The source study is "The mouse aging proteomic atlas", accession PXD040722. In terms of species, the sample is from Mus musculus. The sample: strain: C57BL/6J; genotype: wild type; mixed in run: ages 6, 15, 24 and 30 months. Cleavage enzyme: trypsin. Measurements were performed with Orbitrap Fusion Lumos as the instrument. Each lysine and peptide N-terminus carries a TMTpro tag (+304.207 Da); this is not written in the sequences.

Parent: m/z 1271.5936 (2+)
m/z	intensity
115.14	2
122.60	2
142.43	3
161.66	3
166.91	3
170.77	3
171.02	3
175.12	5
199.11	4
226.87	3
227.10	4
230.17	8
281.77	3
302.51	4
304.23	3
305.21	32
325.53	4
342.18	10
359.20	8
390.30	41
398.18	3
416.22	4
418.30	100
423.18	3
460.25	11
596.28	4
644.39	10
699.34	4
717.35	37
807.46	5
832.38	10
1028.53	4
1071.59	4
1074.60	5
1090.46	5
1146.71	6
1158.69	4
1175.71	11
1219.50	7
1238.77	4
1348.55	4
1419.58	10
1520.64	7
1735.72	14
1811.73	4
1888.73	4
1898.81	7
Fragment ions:
418.30	b1
390.30	a1
717.35	y6
305.21	intact tag
1735.72	y15
460.25	y4
342.18	y3-NH3
644.39	b3
1419.58	y12
832.38	y7
359.20	y3
1520.64	y13
1219.50	y10
1898.81	y16
807.46	b4
175.12	y1
1090.46	y9
1348.55	y11
199.11	internal TP
699.34	y6-H2O
227.10	internal PE
Sequences that fit: {"LPEYSQTAEEEEDQETPSR": 0.99}
Formula: C100[13C]7H165N25[15N]2O44
Calculated monoisotopic mass: 2541.1679 Da
Precursor error: +1.9 ppm
Intensity explained: 76%
Bonds covered: 13 of 18
From protein: Apoptotic chromatin condensation inducer in the nucleus (Acin1, Q9JIX8)